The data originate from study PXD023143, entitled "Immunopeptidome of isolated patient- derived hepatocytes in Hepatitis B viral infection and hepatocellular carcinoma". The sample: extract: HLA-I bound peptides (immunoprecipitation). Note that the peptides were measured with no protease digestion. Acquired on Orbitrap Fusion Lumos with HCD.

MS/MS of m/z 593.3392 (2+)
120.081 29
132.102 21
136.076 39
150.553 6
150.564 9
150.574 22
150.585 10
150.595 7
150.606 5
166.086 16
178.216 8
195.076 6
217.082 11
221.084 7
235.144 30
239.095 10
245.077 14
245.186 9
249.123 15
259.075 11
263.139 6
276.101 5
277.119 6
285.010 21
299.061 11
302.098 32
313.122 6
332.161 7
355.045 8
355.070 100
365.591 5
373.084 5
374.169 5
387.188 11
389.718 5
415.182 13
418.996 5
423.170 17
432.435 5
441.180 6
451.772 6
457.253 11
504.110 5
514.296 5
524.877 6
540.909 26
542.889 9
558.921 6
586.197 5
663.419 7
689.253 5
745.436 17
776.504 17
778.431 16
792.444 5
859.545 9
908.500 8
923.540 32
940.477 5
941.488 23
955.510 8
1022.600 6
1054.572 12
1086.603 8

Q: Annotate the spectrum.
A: 132.102 y1 +L, 245.186 y2 +L, 663.419 y5 +RVY, 776.504 y6 +I, 923.540 y7 +M(+15.99), 1086.603 y8 +Y, 263.139 b2 +VY, 778.431 b6, 389.718 b6^2, 941.488 b7 +Y, 1054.572 b8 +L, 859.545 y7-CH4SO, 1022.600 y8-CH4SO, 235.144 a2, 136.076 immonium Y

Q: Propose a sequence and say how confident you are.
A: VYM(+15.99)IRVYLL
ID confidence: 0.99

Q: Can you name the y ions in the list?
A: y1, y2, y5, y6, y7 and y8.

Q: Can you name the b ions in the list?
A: b2, b6, b7 and b8.

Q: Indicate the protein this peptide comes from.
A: Protein RER1 (RER1, O15258), residues 53 to 61.